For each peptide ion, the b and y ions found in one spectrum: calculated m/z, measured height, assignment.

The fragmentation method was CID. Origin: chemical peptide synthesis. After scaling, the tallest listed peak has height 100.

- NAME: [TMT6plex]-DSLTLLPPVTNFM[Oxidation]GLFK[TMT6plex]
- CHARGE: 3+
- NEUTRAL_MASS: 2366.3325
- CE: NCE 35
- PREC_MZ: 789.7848
376.276	12 <y1>
494.280	3 <y6(2+)>
523.344	28 <y2>
545.313	2 <b3>
551.302	2 <y7(2+)>
601.826	3 <y8(2+)>
636.428	2 <y3>
646.361	2 <b4>
693.450	13 <y4>
699.886	6 <y10(2+)>
748.413	66 <y11(2+)>
759.445	10 <b5>
804.955	4 <y12(2+)>
840.485	7 <y5>
861.497	2 <y13(2+)>
872.529	100 <b6>
912.021	2 <y14(2+)>
987.553	4 <y6>
1101.596	2 <y7>
1165.703	5 <b9>
1202.644	3 <y8>
1266.751	2 <b10>
1380.794	1 <b11>
1398.765	1 <y10>
1495.818	4 <y11>

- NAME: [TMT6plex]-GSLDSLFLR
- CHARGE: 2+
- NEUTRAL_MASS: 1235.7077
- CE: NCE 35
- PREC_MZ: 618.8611
175.119	3 <y1>
287.192	3 <b1>
288.203	2 <y2>
374.224	5 <b2>
375.711	1 <y6(2+)>
435.271	2 <y3>
475.769	1 <y8(2+)>
487.308	6 <b3>
548.355	3 <y4>
602.335	98 <b4>
635.388	100 <y5>
689.367	10 <b5>
750.414	4 <y6>
802.451	26 <b6>
863.499	3 <y7>
949.519	26 <b7>
950.531	21 <y8>
1062.603	15 <b8>

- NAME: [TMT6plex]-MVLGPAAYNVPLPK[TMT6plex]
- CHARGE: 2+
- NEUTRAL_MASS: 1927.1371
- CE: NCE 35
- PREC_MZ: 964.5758
361.211	14 <b1>
376.276	5 <y1>
460.279	26 <b2>
473.328	97 <y2>
573.363	32 <b3>
586.413	3 <y3>
630.385	27 <b4>
683.465	100 <y4>
727.437	1 <b5>
734.940	1 <y12(2+)>
782.534	11 <y5>
798.474	14 <b6>
869.512	25 <b7>
896.577	12 <y6>
1032.575	16 <b8>
1059.640	16 <y7>
1130.677	8 <y8>
1146.618	29 <b9>
1201.714	4 <y9>
1245.686	81 <b10>
1298.767	20 <y10>
1342.739	2 <b11>
1355.788	29 <y11>
1455.823	38 <b12>
1468.873	14 <y12>
1567.941	5 <y13>

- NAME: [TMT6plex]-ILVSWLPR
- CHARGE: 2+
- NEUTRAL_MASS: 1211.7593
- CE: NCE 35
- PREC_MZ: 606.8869
175.119	3 <y1>
272.172	10 <y2>
329.687	4 <y5(2+)>
343.254	48 <b1>
379.221	3 <y6(2+)>
385.256	8 <y3>
435.763	5 <y7(2+)>
456.338	41 <b2>
555.407	38 <b3>
571.335	15 <y4>
642.439	23 <b4>
658.367	30 <y5>
757.436	38 <y6>
828.518	31 <b5>
870.520	100 <y7>
941.602	53 <b6>
1038.655	5 <b7>

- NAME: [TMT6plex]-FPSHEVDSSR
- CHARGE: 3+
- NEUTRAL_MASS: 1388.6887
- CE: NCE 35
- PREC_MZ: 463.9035
175.119	4 <y1>
262.151	2 <y2>
349.183	70 <y3>
377.239	8 <b1>
414.216	100 <b5(2+)>
415.194	27 <y7(2+)>
474.291	2 <b2>
507.236	5 <y9(2+)>
521.264	15 <b7(2+)>
561.323	41 <b3>
563.278	63 <y5>
564.780	20 <b8(2+)>
608.296	3 <b9(2+)>
692.321	49 <y6>
698.382	7 <b4>

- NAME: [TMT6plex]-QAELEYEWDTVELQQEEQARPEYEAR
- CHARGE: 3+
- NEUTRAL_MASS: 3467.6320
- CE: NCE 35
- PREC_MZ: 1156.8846
358.229	5 <b1>
429.266	6 <b2>
538.262	12 <y4>
558.308	15 <b3>
560.281	12 <y9(2+)>
624.802	8 <y10(2+)>
671.393	12 <b4>
689.323	2 <y11(2+)>
753.353	2 <y12(2+)>
764.357	20 <y6>
800.435	29 <b5>
817.382	3 <y13(2+)>
873.924	24 <y14(2+)>
938.445	4 <y15(2+)>
963.498	14 <b6>
987.979	6 <y16(2+)>
991.496	2 <y8>
1038.503	100 <y17(2+)>
1092.541	32 <b7>
1096.017	22 <y18(2+)>
1119.554	5 <y9>
1189.056	24 <y19(2+)>
1248.597	3 <y10>
1253.578	6 <y20(2+)>
1278.620	8 <b8>
1335.109	30 <y21(2+)>
1353.148	19 <b20(2+)>
1377.639	8 <y11>
1393.647	40 <b9>
1399.631	13 <y22(2+)>
1401.675	4 <b21(2+)>
1456.173	26 <y23(2+)>
1466.196	18 <b22(2+)>
1494.695	5 <b10>
1505.698	1 <y12>
1520.694	13 <y24(2+)>
1547.728	6 <b23(2+)>
1556.213	37 <y25(2+)>
1593.763	5 <b11>
1612.249	39 <b24(2+)>
1633.756	2 <y13>
1647.767	15 <b25(2+)>
1722.806	9 <b12>
1746.841	1 <y14>
1835.890	3 <b13>
1963.949	2 <b14>

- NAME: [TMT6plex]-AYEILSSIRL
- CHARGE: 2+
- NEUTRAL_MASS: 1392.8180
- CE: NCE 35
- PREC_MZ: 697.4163
288.203	2 <y2>
301.207	9 <b1>
401.287	2 <y3>
464.271	6 <b2>
488.319	4 <y4>
547.316	1 <y9(2+)>
575.351	37 <y5>
593.313	27 <b3>
631.869	100 <b9(2+)>
706.397	15 <b4>
801.519	18 <y7>
819.481	15 <b5>
906.513	9 <b6>
930.562	8 <y8>
993.545	5 <b7>
1093.625	12 <y9>
1106.630	1 <b8>

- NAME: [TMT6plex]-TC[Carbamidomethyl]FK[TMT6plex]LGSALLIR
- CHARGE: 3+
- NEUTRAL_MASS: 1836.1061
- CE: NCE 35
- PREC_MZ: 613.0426
175.119	6 <y1>
288.203	2 <y2>
331.218	5 <b1>
401.287	3 <y3>
491.249	6 <b2>
514.371	3 <y4>
554.833	18 <b5(2+)>
583.344	19 <b6(2+)>
585.408	7 <y5>
638.317	4 <b3>
672.440	6 <y6>
673.940	12 <y10(2+)>
718.920	100 <b9(2+)>
729.462	21 <y7>
753.955	27 <y11(2+)>
775.462	92 <b10(2+)>
832.005	42 <b11(2+)>
842.546	53 <y8>
1506.903	2 <y11>

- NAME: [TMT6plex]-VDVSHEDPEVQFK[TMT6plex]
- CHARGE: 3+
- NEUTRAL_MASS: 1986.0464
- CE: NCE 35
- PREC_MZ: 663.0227
326.205	5 <y3(2+)>
329.239	1 <b1>
375.739	5 <y4(2+)>
376.276	18 <y1>
384.216	7 <b5(2+)>
444.266	11 <b2>
448.737	17 <b6(2+)>
488.787	23 <y6(2+)>
506.251	100 <b7(2+)>
523.344	31 <y2>
543.334	4 <b3>
546.300	3 <y7(2+)>
554.777	6 <b8(2+)>
610.822	5 <y8(2+)>
619.299	59 <b9(2+)>
630.366	14 <b4>
651.403	41 <y3>
668.833	6 <b10(2+)>
679.351	2 <y9(2+)>
732.862	36 <b11(2+)>
750.471	21 <y4>
767.425	7 <b5>
772.401	6 <y11(2+)>
806.396	12 <b12(2+)>
829.915	4 <y12(2+)>
879.514	8 <y5>
896.468	8 <b6>
976.567	33 <y6>
1011.494	35 <b7>
1091.593	5 <y7>
1220.636	2 <y8>

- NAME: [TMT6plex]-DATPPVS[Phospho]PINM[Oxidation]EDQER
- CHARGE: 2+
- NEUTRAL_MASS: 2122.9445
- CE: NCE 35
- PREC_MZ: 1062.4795
345.197	23 <b1>
416.234	19 <b2>
432.220	19 <y3>
517.282	97 <b3>
547.247	9 <y4>
614.335	4 <b4>
676.290	4 <y5>
707.289	2 <y11(2+)>
711.387	5 <b5>
755.816	23 <y12(2+)>
804.342	10 <y13(2+)>
810.456	12 <b6>
823.325	7 <y6>
854.866	2 <y14(2+)>
890.385	23 <y15(2+)>
937.368	18 <y7>
977.454	15 <b7>
1074.507	1 <b8>
1147.505	100 <y9>
1187.591	11 <b9>
1301.634	5 <b10>
1314.503	4 <y10>
1413.572	3 <y11>
1448.669	3 <b11>
1510.624	31 <y12>
1577.712	4 <b12>
1607.677	56 <y13>
1692.739	10 <b13>
1708.725	3 <y14>
1779.762	9 <y15>
1949.840	6 <b15>

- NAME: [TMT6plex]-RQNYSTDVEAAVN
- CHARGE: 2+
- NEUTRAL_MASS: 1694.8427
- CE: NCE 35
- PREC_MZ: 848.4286
490.262	2 <b6(2+)>
503.246	1 <y5>
547.775	36 <b7(2+)>
597.309	3 <b8(2+)>
602.314	3 <y6>
628.373	4 <b3>
661.831	29 <b9(2+)>
697.349	24 <b10(2+)>
717.341	2 <y7>
732.868	100 <b11(2+)>
782.402	52 <b12(2+)>
791.436	8 <b4>
818.389	6 <y8>
878.468	2 <b5>
979.516	2 <b6>
1094.543	13 <b7>
1193.611	3 <b8>
1322.654	1 <b9>
1393.691	2 <b10>
1464.728	2 <b11>

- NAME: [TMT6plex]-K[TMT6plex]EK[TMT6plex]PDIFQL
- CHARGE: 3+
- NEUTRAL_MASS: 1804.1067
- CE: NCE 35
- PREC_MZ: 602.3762
260.160	3 <y2>
358.739	18 <b2(2+)>
407.229	3 <y3>
520.313	3 <y4>
537.368	36 <b3(2+)>
545.329	21 <y7(2+)>
585.894	6 <b4(2+)>
587.428	12 <b1>
643.408	100 <b5(2+)>
699.950	33 <b6(2+)>
716.471	3 <b2>
732.393	6 <y6>
773.484	91 <b7(2+)>
837.513	33 <b8(2+)>
1089.651	3 <y7>